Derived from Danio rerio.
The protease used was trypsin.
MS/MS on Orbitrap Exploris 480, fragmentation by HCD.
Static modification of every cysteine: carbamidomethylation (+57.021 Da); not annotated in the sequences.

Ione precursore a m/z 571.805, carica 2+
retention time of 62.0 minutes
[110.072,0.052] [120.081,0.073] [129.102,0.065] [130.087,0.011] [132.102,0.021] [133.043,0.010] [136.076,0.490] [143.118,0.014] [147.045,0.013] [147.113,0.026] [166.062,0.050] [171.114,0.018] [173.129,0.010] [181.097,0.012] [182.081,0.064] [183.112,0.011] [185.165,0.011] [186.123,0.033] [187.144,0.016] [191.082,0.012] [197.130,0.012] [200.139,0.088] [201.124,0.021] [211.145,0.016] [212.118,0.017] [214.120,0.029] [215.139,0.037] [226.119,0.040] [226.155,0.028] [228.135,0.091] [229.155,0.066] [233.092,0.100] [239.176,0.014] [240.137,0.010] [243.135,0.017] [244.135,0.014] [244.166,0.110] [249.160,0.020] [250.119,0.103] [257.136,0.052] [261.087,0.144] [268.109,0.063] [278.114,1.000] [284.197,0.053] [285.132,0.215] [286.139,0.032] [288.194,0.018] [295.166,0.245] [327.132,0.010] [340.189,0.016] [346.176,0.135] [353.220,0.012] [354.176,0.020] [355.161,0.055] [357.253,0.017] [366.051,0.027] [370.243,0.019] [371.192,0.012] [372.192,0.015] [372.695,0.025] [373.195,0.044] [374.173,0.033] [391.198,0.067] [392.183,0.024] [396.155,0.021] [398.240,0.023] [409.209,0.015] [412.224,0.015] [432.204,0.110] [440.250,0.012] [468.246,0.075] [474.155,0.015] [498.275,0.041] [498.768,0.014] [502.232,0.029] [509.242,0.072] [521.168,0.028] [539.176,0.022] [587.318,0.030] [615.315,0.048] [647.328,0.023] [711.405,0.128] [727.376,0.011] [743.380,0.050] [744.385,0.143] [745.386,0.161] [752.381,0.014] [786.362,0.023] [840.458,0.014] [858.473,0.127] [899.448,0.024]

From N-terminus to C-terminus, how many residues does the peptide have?
Its length is 9 residues.

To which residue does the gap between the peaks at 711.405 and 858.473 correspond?
The gap comes to 147.068. The residue that fits is phenylalanine (F), residue mass 147.068.

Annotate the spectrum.
y1+ (147.11) | y2+ (244.17) | y3+ (357.25) | y6+ (711.41) | y7+ (858.47) | y8++ (498.28) | b2+ (285.13) | b3+ (432.20) | b6+ (786.36) | b7+ (899.45) | y1-H2O+ (129.10) | y1-NH3+ (130.09) | y2-H2O+ (226.16) | y7-H2O+ (840.46) | a2+ (257.14) | H immonium (110.07) | F immonium (120.08)

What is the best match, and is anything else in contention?
FHFPQELPK
Assignment confidence: 99%

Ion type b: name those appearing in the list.
b2, b3, b6 and b7.